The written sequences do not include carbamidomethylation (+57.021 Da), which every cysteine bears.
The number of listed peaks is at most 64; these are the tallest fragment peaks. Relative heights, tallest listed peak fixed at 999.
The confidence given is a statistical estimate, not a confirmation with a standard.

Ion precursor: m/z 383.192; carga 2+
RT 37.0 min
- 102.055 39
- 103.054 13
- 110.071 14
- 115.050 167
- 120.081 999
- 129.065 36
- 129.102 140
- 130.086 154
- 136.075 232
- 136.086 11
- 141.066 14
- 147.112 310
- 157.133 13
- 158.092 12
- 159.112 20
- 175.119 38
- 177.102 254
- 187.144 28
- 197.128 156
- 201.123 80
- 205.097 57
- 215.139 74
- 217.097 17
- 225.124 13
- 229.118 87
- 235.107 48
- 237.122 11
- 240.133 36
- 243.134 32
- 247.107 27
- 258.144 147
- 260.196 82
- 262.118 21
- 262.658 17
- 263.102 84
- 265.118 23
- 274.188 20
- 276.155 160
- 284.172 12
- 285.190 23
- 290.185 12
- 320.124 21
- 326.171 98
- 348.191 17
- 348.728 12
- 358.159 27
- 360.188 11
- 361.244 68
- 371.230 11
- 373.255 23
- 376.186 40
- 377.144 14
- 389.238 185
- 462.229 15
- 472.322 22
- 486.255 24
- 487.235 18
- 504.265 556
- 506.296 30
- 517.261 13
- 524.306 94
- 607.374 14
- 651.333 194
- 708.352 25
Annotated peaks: 120.081 imm. F, 504.265 y4, 147.112 y1, 177.102 int. GF-28, 651.333 y5, 389.238 y3, 115.050 b2, 276.155 y2, 130.086 y1-17, 258.144 y2-18, 129.102 y1-18, 326.171 y5(2+), 229.118 int. DL, 263.102 int. FD, 201.123 int. DL-28, 215.139 int. LE-28, 205.097 int. GF, 235.107 int. FD-28, 376.186 int. FDL, 102.055 imm. E, 243.134 int. LE, 358.159 int. DLE, 708.352 y6, 486.255 y4-18, 262.118 b3, 320.124 int. GFD, 487.235 y4-17, 377.144 b4, 225.124 int. LE-18, 371.230 y3-18
Candidate: GGFDLEK
Probability: 0.99
Modifications: none
Bond coverage: 6 of 6
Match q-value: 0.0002
Protein match: Phosphofructokinase domain-containing protein (AXG93_3490s1000, A0A176W396)
Species: Marchantia polymorpha
Order taken from the database: none

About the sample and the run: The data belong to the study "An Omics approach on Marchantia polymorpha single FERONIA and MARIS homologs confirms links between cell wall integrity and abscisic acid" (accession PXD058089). Origin (species): Marchantia polymorpha. Sample conditions: run type: fraction series; material: thallus with rhizoids; pooled conditions: Tak-1, Tak-2, Mpfer-1, Mpmri-1; extract: strong cation exchange fractionation; fraction: SCX fraction 5. Digested with trypsin. Run on Q Exactive Plus, fragmented with HCD.